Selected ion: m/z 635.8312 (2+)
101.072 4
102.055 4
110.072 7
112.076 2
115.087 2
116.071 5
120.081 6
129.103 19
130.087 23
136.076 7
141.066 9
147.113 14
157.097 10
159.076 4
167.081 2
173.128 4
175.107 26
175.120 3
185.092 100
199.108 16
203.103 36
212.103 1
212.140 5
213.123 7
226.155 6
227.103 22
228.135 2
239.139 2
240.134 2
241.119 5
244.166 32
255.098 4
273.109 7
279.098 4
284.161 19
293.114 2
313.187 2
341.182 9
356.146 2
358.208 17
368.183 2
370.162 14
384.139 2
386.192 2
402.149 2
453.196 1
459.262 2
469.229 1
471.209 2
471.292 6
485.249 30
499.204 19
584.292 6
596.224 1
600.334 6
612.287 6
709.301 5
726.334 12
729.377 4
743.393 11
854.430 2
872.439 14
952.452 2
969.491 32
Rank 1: TTVPEE(+14.02)ELNPK (45%); else TTVPE(+14.02)EELNPK (40%)
The site of the modification is ambiguous.
Source protein: Hypoxia-inducible factor 1-alpha (HIF1A, Q16665) | Taxon: Homo sapiens | Neutral mass: 1269.648 Da
Fragment matches (first sequence): 102.055 is immonium E, 129.103 is y1-H2O, 130.087 is y1-NH3, 147.113 is y1, 175.107 is a2, 185.092 is b2-H2O, 199.108 is PE-CO internal, 203.103 is b2, 212.103 is NP internal, 226.155 is y2-H2O, 227.103 is PE internal, 228.135 is LN internal, 244.166 is y2, 255.098 is EE(+14.02)-H2O internal, 273.109 is EE(+14.02) internal, 284.161 is b3-H2O, 341.182 is y3-NH3, 358.208 is y3, 368.183 is E(+14.02)EL-H2O internal, 370.162 is PEE(+14.02) internal, 384.139 is EE(+14.02)E-H2O internal, 386.192 is E(+14.02)EL internal, 402.149 is EE(+14.02)E internal, 469.229 is VPEE(+14.02) internal, 471.292 is y4, 485.249 is y8++, 499.204 is PEE(+14.02)E internal, 600.334 is y5, 612.287 is PEE(+14.02)EL internal, 726.334 is PEE(+14.02)ELN internal, 743.393 is y6, 854.430 is y7-H2O, 872.439 is y7, 969.491 is y8

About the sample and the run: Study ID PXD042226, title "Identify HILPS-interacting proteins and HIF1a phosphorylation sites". This sample is of Homo sapiens origin. Sample conditions: material: in vitro kinase reaction (recombinant GST-HIF1a); treatment: kinase: PLK1 K82R (kinase-dead control). Digestion: trypsin. The fragmentation method was HCD, and the measurements were made on Q Exactive.